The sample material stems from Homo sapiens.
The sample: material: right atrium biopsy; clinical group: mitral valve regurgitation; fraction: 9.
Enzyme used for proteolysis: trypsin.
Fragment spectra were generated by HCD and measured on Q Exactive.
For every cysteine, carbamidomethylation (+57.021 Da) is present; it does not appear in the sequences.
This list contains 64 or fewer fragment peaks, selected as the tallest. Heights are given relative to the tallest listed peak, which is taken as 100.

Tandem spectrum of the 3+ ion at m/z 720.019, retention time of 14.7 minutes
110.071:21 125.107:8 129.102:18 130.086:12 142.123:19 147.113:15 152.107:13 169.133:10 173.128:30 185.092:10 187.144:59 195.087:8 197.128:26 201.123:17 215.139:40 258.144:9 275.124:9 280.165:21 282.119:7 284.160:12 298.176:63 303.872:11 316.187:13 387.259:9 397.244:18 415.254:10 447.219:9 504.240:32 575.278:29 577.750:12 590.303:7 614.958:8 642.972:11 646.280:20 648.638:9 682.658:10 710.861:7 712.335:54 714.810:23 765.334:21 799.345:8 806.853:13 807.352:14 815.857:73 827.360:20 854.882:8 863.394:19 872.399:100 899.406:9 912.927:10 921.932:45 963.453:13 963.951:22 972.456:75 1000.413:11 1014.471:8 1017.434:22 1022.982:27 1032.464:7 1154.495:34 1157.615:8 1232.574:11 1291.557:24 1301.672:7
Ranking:
1. LTTVLTTHHHW(+3.99)DHAGGNEK 90%
Modified residues: oxidation to kynurenine on W11
Chemical formula: C93H140N30O30
Calculated monoisotopic mass: 2157.0352 Da
Intensity explained: 84%
Backbone bonds with an ion: 16 of 18
Organism: Homo sapiens
Residues whose order the peaks leave open: G16-E18
Annotation:
147.11 y1
447.22 y4
504.24 y5
575.28 y6
712.34 y7
827.36 y8
1017.43 y9
1154.50 y10
577.75 y10++
1291.56 y11
646.28 y11++
714.81 y12++
765.33 y13++
815.86 y14++
872.40 y15++
921.93 y16++
614.96 y16+++
972.46 y17++
648.64 y17+++
1022.98 y18++
215.14 b2
316.19 b3
415.25 b4
129.10 y1-H2O
130.09 y1-NH3
258.14 y2-H2O
1000.41 y9-NH3
806.85 y14-H2O++
863.39 y15-H2O++
912.93 y16-H2O++
963.45 y17-H2O++
963.95 y17-NH3++
1014.47 y18-NH3++
197.13 b2-H2O
298.18 b3-H2O
397.24 b4-H2O
187.14 a2
387.26 a4
173.13 internal TV-CO
201.12 internal TV
275.12 internal HH
110.07 Imm-H
807.35 y14-H2O++ 13C